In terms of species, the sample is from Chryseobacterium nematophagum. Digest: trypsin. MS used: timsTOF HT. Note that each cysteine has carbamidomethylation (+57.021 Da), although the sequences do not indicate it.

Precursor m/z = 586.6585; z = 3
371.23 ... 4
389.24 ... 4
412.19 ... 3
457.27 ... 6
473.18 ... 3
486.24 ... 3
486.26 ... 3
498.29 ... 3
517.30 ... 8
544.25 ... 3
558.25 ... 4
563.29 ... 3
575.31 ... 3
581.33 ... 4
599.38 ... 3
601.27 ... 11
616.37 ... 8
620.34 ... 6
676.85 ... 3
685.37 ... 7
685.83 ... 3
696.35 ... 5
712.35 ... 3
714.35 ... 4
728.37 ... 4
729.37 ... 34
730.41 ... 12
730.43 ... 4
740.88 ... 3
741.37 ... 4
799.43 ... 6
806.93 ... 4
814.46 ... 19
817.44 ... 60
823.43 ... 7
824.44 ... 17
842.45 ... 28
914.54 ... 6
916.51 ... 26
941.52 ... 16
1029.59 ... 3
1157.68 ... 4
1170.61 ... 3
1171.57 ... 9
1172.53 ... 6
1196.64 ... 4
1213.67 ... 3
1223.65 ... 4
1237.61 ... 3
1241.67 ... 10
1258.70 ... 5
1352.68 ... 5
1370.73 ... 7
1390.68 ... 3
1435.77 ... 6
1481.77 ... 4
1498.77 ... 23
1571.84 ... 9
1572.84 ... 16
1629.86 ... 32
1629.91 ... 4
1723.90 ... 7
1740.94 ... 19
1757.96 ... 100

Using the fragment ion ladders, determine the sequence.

The precursor m/z of 586.6585 at charge 3+ translates to a neutral mass of 1756.954 Da.

y series, read from the C-terminus, starting from water plus a proton (19.018):
y? 389.24: +370.22 = unidentified residues
y? 517.30: +128.06 = Q
y? 616.37: +99.07 = V
y? 730.41: +114.04 = N
y? 817.44: +87.03 = S
y? 916.51: +99.07 = V
y? 1029.59: +113.08 = L/I
y? 1157.68: +128.09 = K
y? 1435.77: +278.09 = a mass that would fit D + Y, or F + M, or M + M(+15.99)
y? 1572.84: +137.07 = H
y? 1629.86: +57.02 = G
From the last y ion up to MH+: 128.10 = K

Here is the b series, read from the N-terminus and starting from a proton (1.007):
b? 486.24: +485.23 = unidentified residues
b? 601.27: +115.03 = D
b? 729.37: +128.10 = K
b? 842.45: +113.08 = L/I
b? 941.52: +99.07 = V
b? 1241.67: +300.15 = unidentified residues
b? 1498.77: +257.10 = a mass that would fit A + W, or C(+57.02) + P, or E + Q
Subtracting water and the last b ion from MH+: 241.18 = a mass that would fit K + L/I

From b 486.24, y 1435.77 and the neutral mass: 163.04 = Y
From b 1498.77, y 389.24 and the neutral mass: 129.04 = E

Together the steps give KGHYDKLVSNVQE{241.18}, with each open stretch written as its mass. Mass does not tell L from I, so L stands for either.

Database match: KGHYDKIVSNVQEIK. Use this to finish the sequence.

The gap of 241.18 is IK, calculated 241.179.
Its calculated mass is 1756.947 Da, and the precursor gives 1756.954.

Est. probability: 99%
Annotated peaks:
- 371.23: y3-H2O
- 389.24: y3
- 473.18: int GHYD
- 486.24: b4
- 517.30: y4
- 544.25: int HYDK
- 563.29: b10-NH3(2+)
- 601.27: b5
- 616.37: y5
- 676.85: b12-NH3(2+)
- 685.37: b12(2+)
- 712.35: b6-NH3
- 729.37: b6
- 730.41: y6
- 740.88: b13-H2O(2+)
- 741.37: b13-NH3(2+)
- 799.43: y7-H2O
- 806.93: y14-NH3(2+)
- 814.46: a7
- 817.44: y7
- 824.44: b7-H2O
- 842.45: b7
- 916.51: y8
- 941.52: b8
- 1029.59: y9
- 1157.68: y10
- 1213.67: a11
- 1223.65: b11-H2O
- 1241.67: b11
- 1352.68: b12-NH3
- 1435.77: y12
- 1498.77: b13
- 1572.84: y13
- 1629.86: y14
- 1757.96: precursor